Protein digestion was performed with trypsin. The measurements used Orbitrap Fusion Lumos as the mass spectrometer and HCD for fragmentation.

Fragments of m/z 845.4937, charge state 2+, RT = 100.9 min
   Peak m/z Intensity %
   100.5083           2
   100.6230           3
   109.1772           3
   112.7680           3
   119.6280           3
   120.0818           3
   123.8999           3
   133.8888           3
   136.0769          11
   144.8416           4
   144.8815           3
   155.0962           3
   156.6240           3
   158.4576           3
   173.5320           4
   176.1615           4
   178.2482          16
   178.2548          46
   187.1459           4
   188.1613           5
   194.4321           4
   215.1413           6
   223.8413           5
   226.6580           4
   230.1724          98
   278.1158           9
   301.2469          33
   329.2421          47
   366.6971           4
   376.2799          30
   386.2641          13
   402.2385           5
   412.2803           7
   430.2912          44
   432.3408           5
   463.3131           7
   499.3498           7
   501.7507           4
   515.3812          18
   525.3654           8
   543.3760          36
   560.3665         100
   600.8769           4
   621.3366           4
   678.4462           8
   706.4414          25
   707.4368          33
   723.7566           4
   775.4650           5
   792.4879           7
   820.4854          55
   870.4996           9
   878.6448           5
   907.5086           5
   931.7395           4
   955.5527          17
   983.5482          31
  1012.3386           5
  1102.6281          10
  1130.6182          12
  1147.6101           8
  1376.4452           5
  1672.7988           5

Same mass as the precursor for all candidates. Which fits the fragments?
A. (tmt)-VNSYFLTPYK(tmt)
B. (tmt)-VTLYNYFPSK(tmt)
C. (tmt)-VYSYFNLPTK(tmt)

Option B: (tmt)-VTLYNYFPSK(tmt). Matching b and y ions: 2 for A, 13 for B and 2 for C.

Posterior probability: 0.99
Peak assignments: 120.08 [imm. F] | 136.08 [imm. Y] | 187.15 [int(TL-CO)] | 215.14 [int(TL)] | 230.17 [tag ion] | 278.12 [int(YN)] | 301.25 [a1] | 329.24 [b1] | 376.28 [y1] | 412.28 [b2-H2O] | 430.29 [b2] | 463.31 [y2] | 515.38 [a3] | 525.37 [b3-H2O] | 543.38 [b3] | 560.37 [y3] | 678.45 [a4] | 706.44 [b4] | 707.44 [y4] | 792.49 [a5] | 820.49 [b5] | 870.50 [y5] | 955.55 [a6] | 983.55 [b6] | 1102.63 [a7] | 1130.62 [b7] | 1147.61 [y7]